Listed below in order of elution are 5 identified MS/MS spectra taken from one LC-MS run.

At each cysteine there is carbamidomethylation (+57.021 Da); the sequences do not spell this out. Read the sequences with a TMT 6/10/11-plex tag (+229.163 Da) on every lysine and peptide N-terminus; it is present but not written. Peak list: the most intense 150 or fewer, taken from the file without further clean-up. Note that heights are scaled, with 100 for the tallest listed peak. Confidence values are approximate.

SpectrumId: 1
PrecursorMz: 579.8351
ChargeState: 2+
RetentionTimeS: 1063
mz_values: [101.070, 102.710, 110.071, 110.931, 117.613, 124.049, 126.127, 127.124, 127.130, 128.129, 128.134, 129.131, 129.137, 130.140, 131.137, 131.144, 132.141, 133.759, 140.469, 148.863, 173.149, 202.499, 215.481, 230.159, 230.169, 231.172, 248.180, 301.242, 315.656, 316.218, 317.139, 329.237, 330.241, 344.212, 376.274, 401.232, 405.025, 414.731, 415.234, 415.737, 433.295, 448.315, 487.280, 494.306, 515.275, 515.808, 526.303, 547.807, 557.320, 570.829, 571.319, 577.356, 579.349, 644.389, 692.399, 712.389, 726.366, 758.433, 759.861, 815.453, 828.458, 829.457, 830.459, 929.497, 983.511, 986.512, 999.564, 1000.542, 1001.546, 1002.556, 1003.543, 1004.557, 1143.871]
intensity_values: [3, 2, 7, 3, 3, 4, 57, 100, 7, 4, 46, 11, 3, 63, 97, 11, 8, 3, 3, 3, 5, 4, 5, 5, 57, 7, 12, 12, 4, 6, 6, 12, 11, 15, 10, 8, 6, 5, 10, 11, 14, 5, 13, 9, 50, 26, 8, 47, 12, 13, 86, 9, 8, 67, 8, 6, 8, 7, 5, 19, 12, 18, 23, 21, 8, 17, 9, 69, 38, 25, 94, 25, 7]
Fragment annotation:
- y1 +K, 376.274
- y2 +G, 433.295
- y4 +PN, 644.389
- y5 +N, 758.433
- y6 +G, 815.453
- b1 +N, 344.212
- b2 +G, 401.232
- b3 +N, 515.275
- b5 +PN, 726.366
- a1, 316.218
- a3, 487.280
- prec-18^2, 570.829
- prec-17^2, 571.319
- intact tag, 230.169
- tag reporter, 126.127
- tag reporter, 127.124
- tag reporter, 127.130
- tag reporter, 128.129
- tag reporter, 128.134
- tag reporter, 129.131
- tag reporter, 129.137
- tag reporter, 130.140
- tag reporter, 131.137
- tag reporter, 131.144
- tag reporter isotope, 132.141
- intact tag isotope, 231.172
Ranked matches:
#1 NGNPNGK [99%]
Formula: C43[13C]8H85N13[15N]2O15
From protein: Carboxylic ester hydrolase (CES2, A0ABI7W7D5)
Species: Felis catus
Measured neutral mass: 1157.656 Da

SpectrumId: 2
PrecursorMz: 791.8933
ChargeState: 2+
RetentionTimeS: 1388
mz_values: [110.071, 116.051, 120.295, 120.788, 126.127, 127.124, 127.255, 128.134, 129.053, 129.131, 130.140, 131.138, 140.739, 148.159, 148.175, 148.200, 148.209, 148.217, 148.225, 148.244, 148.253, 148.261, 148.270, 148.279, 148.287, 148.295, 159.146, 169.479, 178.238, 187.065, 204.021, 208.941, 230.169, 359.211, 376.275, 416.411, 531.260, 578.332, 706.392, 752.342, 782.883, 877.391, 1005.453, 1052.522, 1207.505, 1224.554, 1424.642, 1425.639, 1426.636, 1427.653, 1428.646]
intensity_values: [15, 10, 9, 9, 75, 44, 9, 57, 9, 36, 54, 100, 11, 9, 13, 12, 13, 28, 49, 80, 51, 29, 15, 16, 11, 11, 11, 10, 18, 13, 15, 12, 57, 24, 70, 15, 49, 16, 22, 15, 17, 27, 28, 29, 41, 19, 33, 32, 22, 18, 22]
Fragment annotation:
- y1 +K, 376.275
- y3 +SD, 578.332
- y4 +Q, 706.392
- y7 +CSV, 1052.522
- b1 +E, 359.211
- b3 +GD, 531.260
- b6 +CSV, 877.391
- b7 +Q, 1005.453
- b9 +SD, 1207.505
- prec-18^2, 782.883
- intact tag, 230.169
- tag reporter, 126.127
- tag reporter, 127.124
- tag reporter, 128.134
- tag reporter, 129.131
- tag reporter, 130.140
- tag reporter, 131.138
Ranked matches:
#1 EGDCSVQSDK [99%]
Formula: C58[13C]8H109N15[15N]2O25S
From protein: Cystatin kininogen-type domain-containing protein (KNG1, A0ABI7ZEX4)
Species: Felis catus
Measured neutral mass: 1581.772 Da

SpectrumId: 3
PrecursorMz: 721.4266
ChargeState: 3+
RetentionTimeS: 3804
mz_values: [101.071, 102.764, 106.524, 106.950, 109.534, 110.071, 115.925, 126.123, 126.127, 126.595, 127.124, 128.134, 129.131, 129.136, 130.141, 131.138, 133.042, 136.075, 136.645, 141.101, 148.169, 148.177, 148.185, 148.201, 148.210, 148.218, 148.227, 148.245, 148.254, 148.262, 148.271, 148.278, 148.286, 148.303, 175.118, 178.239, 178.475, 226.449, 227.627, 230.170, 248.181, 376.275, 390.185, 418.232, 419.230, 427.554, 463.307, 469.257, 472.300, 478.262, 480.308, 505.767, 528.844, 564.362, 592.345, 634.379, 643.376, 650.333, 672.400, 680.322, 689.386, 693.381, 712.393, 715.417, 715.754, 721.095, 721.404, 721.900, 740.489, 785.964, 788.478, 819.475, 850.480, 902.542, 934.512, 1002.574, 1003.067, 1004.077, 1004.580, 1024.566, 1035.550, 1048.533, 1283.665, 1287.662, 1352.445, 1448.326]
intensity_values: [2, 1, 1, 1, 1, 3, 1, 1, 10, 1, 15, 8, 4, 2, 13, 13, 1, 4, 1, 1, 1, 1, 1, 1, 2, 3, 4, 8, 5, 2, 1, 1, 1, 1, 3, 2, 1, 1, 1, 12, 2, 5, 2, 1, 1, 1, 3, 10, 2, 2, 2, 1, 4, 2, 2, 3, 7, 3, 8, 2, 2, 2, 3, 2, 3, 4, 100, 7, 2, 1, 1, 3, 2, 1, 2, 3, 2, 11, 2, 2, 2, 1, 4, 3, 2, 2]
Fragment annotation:
- y1 +K, 376.275
- y2 +S, 463.307
- y3 +E, 592.345
- y5 +IN, 819.475
- y6 +D, 934.512
- y7 +T, 1035.550
- b5^2, 472.300
- b6^2 +I, 528.844
- b7^2 +A, 564.362
- b9^2 +TD, 672.400
- b11^2 +IN, 785.964
- b12^2 +E, 850.480
- b3-18, 469.257
- prec-18^3, 715.417
- prec-17^3, 715.754
- intact tag, 230.170
- tag reporter, 126.123
- tag reporter, 126.127
- tag reporter, 127.124
- tag reporter, 128.134
- tag reporter, 129.131
- tag reporter, 129.136
- tag reporter, 130.141
- tag reporter, 131.138
Ranked matches:
#1 EGAKVIATDINESK [99%]
Formula: C86[13C]12H167N20[15N]3O30
From protein: Dehydrogenase/reductase SDR family member 6 (BDH2, A0ABI8A0G2)
Species: Felis catus
Measured neutral mass: 2161.258 Da

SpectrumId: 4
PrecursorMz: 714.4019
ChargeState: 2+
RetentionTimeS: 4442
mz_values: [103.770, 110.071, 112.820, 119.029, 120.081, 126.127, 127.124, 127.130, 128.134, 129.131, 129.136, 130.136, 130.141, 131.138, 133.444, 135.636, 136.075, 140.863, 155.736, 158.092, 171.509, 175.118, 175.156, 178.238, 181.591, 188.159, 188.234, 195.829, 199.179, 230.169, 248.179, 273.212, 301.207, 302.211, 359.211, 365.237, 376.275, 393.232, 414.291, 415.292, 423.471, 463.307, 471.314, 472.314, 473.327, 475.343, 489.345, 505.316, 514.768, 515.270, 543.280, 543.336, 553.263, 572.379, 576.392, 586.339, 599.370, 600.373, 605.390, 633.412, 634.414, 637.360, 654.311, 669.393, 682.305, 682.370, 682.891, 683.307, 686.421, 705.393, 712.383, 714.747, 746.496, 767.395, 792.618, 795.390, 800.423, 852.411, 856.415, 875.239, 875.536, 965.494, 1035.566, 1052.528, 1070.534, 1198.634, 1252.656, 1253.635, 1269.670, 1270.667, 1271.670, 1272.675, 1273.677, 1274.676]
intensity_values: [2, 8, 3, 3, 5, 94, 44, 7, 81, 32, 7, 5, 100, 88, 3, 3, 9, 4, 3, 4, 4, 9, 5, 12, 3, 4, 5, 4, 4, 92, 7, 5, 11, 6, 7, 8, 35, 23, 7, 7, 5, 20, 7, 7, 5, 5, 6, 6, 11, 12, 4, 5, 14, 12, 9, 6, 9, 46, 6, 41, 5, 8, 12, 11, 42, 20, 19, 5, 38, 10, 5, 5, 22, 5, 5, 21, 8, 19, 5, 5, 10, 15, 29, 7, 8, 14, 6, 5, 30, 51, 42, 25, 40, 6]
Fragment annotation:
- y1 +K, 376.275
- y2 +S, 463.307
- y3 +L, 576.392
- y4 +G, 633.412
- y5 +I, 746.496
- y6 +E, 875.536
- y7 +C, 1035.566
- b1 +Y, 393.232
- b2 +C, 553.263
- b3 +E, 682.305
- b4 +I, 795.390
- b5 +G, 852.411
- b6 +L, 965.494
- b7 +S, 1052.528
- a1, 365.237
- a3, 654.311
- a4, 767.395
- prec-18^2, 705.393
- immonium Y, 136.075
- intact tag, 230.169
- tag reporter, 126.127
- tag reporter, 127.124
- tag reporter, 127.130
- tag reporter, 128.134
- tag reporter, 129.131
- tag reporter, 129.136
- tag reporter, 130.136
- tag reporter, 130.141
- tag reporter, 131.138
- y4 isotope, 634.414
- b3 isotope, 683.307
Ranked matches:
#1 YCEIGLSK [99%]
Formula: C58[13C]8H108N12[15N]2O18S
From protein: EGF-like domain-containing protein (LRP2, A0ABI8A380)
Species: Felis catus
Measured neutral mass: 1426.789 Da

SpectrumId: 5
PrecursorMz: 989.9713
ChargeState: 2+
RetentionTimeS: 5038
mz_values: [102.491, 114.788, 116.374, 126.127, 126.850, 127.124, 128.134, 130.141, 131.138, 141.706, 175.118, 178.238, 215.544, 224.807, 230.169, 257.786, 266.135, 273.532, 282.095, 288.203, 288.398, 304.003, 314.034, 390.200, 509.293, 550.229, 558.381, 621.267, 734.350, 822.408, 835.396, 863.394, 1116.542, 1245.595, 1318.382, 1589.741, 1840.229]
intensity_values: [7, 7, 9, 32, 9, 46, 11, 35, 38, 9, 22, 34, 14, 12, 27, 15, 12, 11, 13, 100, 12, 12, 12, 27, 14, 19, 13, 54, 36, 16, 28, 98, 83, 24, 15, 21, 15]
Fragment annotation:
- y1 +R, 175.118
- y2 +I, 288.203
- y10, 1116.542
- y11 +E, 1245.595
- y14 +CAL, 1589.741
- b1 +C, 390.200
- b2 +C, 550.229
- b3 +A, 621.267
- b4 +L, 734.350
- b5 +E, 863.394
- a5, 835.396
- intact tag, 230.169
- tag reporter, 126.127
- tag reporter, 127.124
- tag reporter, 128.134
- tag reporter, 130.141
- tag reporter, 131.138
Ranked matches:
#1 CCALEPSLQGACDIR [99%]
Formula: C77[13C]4H136N23[15N]O27S3
From protein: D-aspartate oxidase (DDO, A0ABI7VYI5)
Species: Felis catus
Measured neutral mass: 1977.928 Da

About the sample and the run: Organism of origin: Felis catus. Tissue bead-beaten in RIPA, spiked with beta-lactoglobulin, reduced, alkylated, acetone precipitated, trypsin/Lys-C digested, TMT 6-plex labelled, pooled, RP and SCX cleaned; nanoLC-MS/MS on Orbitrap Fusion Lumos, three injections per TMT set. The sample: material: kidney cortex. The peptides come from proteins digested with trypsin. Spectra from Orbitrap Fusion Lumos.